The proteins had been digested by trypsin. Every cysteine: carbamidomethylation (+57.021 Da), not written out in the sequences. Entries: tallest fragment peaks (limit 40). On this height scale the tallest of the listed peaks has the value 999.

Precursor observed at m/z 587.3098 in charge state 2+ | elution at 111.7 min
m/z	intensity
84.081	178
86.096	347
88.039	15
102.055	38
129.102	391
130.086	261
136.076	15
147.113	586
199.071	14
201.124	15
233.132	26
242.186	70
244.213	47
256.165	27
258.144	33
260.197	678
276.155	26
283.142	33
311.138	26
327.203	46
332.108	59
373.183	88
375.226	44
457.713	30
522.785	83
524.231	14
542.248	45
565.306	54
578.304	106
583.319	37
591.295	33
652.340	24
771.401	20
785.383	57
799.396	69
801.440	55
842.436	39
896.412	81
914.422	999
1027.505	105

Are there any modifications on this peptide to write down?
No, there is none to report.

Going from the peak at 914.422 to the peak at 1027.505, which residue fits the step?
The residue mass of leucine or isoleucine (L/I) is 113.084, which matches the gap of 113.083.

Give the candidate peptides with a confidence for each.
ESRPISEDIK
Confidence: 0.99

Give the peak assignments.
{"914.422": "b8+", "260.197": "y2+", "147.113": "y1+", "129.102": "y1-H2O+", "86.096": "Imm-L/I", "130.086": "y1-NH3+", "84.081": "Imm-K-NH3", "578.304": "prec-H2O++", "1027.505": "b9+", "373.183": "b3+", "522.785": "y9++", "896.412": "b8-H2O+", "242.186": "y2-H2O+", "799.396": "b7+", "332.108": "internal-SED", "801.440": "y7+", "565.306": "b5-H2O+", "542.248": "internal-PISED", "375.226": "y3+", "102.055": "a1+", "583.319": "b5+", "591.295": "y5+", "457.713": "b8++", "652.340": "b6-H2O+", "771.401": "a7+", "201.124": "internal-IS", "88.039": "Imm-D", "199.071": "b2-H2O+"}